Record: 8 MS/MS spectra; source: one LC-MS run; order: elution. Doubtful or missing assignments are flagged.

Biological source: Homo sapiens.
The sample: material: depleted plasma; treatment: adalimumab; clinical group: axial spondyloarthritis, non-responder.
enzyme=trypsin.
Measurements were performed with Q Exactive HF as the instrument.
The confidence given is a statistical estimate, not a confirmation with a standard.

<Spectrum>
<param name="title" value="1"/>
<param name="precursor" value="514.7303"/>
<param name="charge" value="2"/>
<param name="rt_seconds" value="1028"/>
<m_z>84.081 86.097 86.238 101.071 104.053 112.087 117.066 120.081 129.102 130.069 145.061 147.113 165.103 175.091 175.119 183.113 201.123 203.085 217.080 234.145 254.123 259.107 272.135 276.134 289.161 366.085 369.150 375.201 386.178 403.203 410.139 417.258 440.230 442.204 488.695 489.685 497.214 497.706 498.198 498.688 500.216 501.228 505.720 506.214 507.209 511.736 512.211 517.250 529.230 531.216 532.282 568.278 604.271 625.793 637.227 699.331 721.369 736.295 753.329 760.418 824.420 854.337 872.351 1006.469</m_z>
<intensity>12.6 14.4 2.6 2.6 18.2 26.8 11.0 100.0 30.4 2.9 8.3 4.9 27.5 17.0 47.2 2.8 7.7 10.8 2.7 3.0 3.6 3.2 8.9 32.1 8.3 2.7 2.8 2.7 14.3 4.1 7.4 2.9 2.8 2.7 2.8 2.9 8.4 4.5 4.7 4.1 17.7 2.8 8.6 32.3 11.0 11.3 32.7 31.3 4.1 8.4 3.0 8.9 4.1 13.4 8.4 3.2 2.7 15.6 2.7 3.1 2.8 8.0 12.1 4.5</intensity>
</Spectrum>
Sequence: FQVDNNNR and a sodium ion in place of a proton (+21.982 Da), position not fixed by the fragments - 0.90
Peak annotations: 175.119: y1, 289.161: y2, 403.203: y3, 517.250: y4, 753.329: y6, 276.134: b2, 375.201: b3, 512.211: b4, 854.337: b7, 272.135: y2-NH3, 386.178: y3-NH3, 500.216: y4-NH3, 637.227: y5-NH3, 736.295: y6-NH3, 259.107: b2-NH3, 505.720: precursor-H2O^2, 506.214: precursor-NH3^2, 101.071: immonium Q, 112.087: immonium R-NH3, 120.081: immonium F

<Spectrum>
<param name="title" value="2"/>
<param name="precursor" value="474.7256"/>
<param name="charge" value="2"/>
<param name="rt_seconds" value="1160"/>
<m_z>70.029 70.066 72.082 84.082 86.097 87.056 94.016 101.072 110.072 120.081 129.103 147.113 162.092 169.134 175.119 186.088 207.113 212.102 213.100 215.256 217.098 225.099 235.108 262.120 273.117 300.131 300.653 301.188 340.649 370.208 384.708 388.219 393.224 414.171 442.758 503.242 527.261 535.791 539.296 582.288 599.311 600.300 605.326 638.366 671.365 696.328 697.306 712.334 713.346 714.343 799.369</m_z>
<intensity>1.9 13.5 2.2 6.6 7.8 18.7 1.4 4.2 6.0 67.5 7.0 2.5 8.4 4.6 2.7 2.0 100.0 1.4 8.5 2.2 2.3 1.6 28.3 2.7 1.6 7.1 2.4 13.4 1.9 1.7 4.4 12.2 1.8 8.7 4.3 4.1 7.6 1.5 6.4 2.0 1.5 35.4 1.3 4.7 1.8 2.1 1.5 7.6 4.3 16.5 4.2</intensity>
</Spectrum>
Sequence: SFNPN[+0.9840]SPGK - 0.99
Peak annotations: 147.113: y1, 301.188: y3, 388.219: y4, 503.242: y5, 600.300: y6, 300.653: y6^2, 714.343: y7, 235.108: b2, 129.103: y1-H2O, 370.208: y4-H2O, 582.288: y6-H2O, 696.328: y7-H2O, 217.098: b2-H2O, 207.113: a2, 212.102: int(NP), 262.120: int(FN), 70.066: immonium P, 84.082: immonium K-NH3, 87.056: immonium N, 120.081: immonium F

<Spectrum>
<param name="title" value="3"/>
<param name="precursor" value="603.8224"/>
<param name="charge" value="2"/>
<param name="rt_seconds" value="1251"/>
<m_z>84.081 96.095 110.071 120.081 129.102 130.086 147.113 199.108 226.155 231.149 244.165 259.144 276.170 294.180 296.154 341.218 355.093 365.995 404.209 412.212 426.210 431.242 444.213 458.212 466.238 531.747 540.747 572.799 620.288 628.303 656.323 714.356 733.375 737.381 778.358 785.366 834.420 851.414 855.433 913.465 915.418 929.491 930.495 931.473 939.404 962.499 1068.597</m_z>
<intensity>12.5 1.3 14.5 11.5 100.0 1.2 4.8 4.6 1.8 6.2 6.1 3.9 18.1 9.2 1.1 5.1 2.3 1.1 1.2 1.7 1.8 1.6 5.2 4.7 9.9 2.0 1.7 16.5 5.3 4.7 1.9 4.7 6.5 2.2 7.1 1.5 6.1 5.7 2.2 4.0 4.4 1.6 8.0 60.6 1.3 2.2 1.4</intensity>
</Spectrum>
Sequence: FKPTLSQ[+0.9840]QQ[+0.9840]K - 0.55; else FKPTLSQ[+0.9840]Q[+0.9840]QK - 0.35; else FKPTLSQQ[+0.9840]Q[+0.9840]K - 0.05
These differ only in where the modification sits.
Peak annotations, taking the likeliest candidate: 147.113: y1, 404.209: y3, 620.288: y5, 733.375: y6, 834.420: y7, 466.238: y8^2, 276.170: b2, 294.180: b5^2, 931.473: b8, 129.102: y1-H2O, 130.086: y1-NH3, 259.144: b2-NH3, 913.465: b8-H2O, 656.323: int(PTLSQ[+0.9840]Q), 84.081: immonium K-NH3, 120.081: immonium F

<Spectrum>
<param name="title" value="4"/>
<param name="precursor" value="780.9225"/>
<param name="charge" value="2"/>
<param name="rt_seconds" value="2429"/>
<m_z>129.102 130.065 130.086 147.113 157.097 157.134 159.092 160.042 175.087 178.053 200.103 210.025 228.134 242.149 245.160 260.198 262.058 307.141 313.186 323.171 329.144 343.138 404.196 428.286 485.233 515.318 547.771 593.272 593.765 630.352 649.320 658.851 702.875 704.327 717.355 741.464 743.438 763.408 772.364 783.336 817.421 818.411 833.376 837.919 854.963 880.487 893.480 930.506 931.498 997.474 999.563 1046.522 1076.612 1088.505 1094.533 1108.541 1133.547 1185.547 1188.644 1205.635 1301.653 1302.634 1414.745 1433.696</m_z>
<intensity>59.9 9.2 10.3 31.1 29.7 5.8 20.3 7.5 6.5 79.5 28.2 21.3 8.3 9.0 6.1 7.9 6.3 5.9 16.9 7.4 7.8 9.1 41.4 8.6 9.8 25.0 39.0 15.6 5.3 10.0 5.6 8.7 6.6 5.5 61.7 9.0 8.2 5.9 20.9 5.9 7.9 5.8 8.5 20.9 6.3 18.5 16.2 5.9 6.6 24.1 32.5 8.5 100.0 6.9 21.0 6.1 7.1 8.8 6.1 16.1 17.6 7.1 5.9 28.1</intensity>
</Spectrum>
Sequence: GVAQEPVHLDSPAIK - 0.99
Peak annotations: 147.113: y1, 260.198: y2, 428.286: y4, 515.318: y5, 630.352: y6, 743.438: y7, 880.487: y8, 1076.612: y10, 1205.635: y11, 702.875: y13^2, 157.097: b2, 228.134: b3, 485.233: b5, 818.411: b8, 931.498: b9, 1046.522: b10, 1133.547: b11, 1301.653: b13, 1414.745: b14, 130.086: y1-NH3, 1188.644: y11-NH3, 658.851: y12-NH3^2, 129.102: a2, 329.144: int(AQE)

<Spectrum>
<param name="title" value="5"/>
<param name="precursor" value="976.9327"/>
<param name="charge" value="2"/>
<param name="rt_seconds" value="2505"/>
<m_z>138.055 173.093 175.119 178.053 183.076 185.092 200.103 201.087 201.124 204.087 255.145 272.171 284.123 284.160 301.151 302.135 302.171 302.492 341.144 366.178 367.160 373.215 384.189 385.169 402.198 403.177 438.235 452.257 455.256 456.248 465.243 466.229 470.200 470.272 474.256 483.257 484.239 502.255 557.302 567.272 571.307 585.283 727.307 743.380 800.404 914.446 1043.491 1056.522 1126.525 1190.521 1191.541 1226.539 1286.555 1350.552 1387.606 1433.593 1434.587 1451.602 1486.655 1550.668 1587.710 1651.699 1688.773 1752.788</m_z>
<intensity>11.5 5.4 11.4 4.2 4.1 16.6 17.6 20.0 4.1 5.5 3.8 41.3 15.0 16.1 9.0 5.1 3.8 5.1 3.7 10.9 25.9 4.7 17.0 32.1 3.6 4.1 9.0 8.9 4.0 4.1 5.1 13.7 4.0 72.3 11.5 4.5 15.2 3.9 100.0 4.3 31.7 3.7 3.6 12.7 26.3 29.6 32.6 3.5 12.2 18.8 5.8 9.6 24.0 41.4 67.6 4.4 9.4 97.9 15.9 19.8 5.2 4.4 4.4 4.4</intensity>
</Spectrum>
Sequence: AQ[+0.9840]TTVTC[+57.0215]M[+15.9949]ENGWSPTPR - 0.55; else AQTTVTC[+57.0215]M[+15.9949]ENGWSPTPR isolated at M+1 - 0.45
The 1 Da shift has two readings: isotope or deamidation.
Peak annotations, taking the likeliest candidate: 175.119: y1, 272.171: y2, 373.215: y3, 470.272: y4, 557.302: y5, 743.380: y6, 800.404: y7, 914.446: y8, 1043.491: y9, 1190.521: y10, 1350.552: y11, 1451.602: y12, 1550.668: y13, 1651.699: y14, 201.087: b2, 302.135: b3, 403.177: b4, 502.255: b5, 255.145: y2-NH3, 452.257: y4-H2O, 1126.525: y10-CH4SO, 1286.555: y11-CH4SO, 1387.606: y12-CH4SO, 1433.593: y12-H2O, 1434.587: y12-NH3, 1587.710: y14-CH4SO, 1688.773: y15-CH4SO, 183.076: b2-H2O, 284.123: b3-H2O, 385.169: b4-H2O, 484.239: b5-H2O, 585.283: b6-H2O, 173.093: a2, 474.256: a5, 185.092: int(SP), 201.124: int(TV), 284.160: int(TTV-H2O), 302.171: int(TTV)

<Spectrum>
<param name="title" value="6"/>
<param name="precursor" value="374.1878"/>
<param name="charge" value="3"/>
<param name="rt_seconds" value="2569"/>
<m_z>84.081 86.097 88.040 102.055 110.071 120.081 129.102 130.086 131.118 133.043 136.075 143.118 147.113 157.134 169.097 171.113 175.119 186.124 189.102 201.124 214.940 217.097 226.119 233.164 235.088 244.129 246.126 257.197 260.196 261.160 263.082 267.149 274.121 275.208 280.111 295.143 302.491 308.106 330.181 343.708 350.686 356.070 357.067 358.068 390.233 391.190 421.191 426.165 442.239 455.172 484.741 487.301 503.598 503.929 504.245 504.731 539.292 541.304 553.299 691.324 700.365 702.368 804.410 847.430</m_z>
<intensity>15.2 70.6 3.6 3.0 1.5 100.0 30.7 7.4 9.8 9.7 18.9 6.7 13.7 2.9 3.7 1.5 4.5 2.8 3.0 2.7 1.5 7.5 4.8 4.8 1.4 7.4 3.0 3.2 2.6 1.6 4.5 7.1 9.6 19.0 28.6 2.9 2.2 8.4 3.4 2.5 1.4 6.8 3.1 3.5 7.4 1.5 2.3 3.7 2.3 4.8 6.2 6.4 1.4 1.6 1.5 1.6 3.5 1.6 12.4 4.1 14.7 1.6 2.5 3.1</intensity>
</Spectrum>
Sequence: LC[+57.0215]FFYN[+0.9840]KK - 0.99
Peak annotations: 147.113: y1, 275.208: y2, 390.233: y3, 553.299: y4, 700.365: y5, 350.686: y5^2, 847.430: y6, 274.121: b2, 421.191: b3, 129.102: y1-H2O, 130.086: y1-NH3, 257.197: y2-H2O, 246.126: a2, 244.129: int(N[+0.9840]K), 267.149: int(FF-CO), 280.111: int(C[+57.0215]F-CO), 295.143: int(FF), 308.106: int(C[+57.0215]F), 426.165: int(FYN[+0.9840]), 455.172: int(C[+57.0215]FF), 84.081: immonium K-NH3, 86.097: immonium L/I, 120.081: immonium F, 133.043: immonium C(cam), 136.075: immonium Y

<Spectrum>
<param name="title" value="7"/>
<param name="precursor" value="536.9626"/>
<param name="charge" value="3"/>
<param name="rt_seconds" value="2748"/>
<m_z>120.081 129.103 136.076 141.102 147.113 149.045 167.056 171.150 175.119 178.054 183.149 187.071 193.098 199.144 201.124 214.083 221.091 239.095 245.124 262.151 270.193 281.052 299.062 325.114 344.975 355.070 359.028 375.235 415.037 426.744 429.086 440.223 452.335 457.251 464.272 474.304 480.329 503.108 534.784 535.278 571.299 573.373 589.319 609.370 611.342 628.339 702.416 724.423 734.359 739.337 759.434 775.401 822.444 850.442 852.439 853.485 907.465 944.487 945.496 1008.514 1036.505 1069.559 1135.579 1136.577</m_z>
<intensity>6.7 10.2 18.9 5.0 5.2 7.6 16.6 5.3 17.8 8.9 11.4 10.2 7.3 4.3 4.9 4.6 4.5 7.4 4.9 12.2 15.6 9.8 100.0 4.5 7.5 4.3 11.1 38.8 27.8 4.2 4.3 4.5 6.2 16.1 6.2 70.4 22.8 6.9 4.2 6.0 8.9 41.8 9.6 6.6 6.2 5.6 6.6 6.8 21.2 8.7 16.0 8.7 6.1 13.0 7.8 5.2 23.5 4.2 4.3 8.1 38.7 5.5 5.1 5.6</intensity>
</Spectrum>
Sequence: RIPIED[-18.0106]GSGEVVLSR - 0.60; else RIPIEDGS[-18.0106]GEVVLSR - 0.25
These differ only in where the modification sits.
Peak annotations, taking the likeliest candidate: 175.119: y1, 262.151: y2, 375.235: y3, 474.304: y4, 573.373: y5, 702.416: y6, 759.434: y7, 270.193: b2, 480.329: b4, 609.370: b5, 850.442: b8, 907.465: b9, 1036.505: b10, 1135.579: b11, 245.124: y2-NH3, 452.335: a4, 822.444: a8, 1008.514: a10, 171.150: int(VV-CO), 187.071: int(GE), 199.144: int(VV), 201.124: int(LS), 1136.577: b11 iso1

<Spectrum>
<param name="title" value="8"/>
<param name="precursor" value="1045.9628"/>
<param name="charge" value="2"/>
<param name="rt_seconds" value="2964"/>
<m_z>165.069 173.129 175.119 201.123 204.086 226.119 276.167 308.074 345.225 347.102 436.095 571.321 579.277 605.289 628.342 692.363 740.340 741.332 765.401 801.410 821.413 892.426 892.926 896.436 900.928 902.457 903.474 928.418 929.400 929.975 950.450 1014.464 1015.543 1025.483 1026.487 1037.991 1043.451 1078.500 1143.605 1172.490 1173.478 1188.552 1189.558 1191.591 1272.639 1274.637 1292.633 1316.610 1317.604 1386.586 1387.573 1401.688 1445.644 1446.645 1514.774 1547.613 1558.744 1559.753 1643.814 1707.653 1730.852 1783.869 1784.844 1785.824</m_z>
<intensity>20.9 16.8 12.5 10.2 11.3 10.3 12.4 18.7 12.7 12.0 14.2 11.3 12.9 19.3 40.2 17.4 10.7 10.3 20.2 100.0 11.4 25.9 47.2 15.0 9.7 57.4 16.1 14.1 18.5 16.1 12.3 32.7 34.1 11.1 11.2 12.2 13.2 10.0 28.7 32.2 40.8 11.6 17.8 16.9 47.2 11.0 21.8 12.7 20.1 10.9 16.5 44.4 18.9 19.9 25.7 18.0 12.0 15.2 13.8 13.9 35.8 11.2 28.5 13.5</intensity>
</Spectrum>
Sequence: M[+15.9949]C[+57.0215]PQLQ[+0.9840]QYEMHGPEGLR - 0.80; else M[+15.9949]C[+57.0215]PQLQQ[+0.9840]YEMHGPEGLR - 0.20
These differ only in where the modification sits.
Peak annotations, taking the likeliest candidate: 175.119: y1, 345.225: y3, 571.321: y5, 628.342: y6, 765.401: y7, 896.436: y8, 1025.483: y9, 1188.552: y10, 1316.610: y11, 1445.644: y12, 1558.744: y13, 892.426: y15^2, 308.074: b2, 892.926: y15^2 iso1, 1026.487: y9 iso1, 1317.604: y11 iso1, 1446.645: y12 iso1, 1559.753: y13 iso1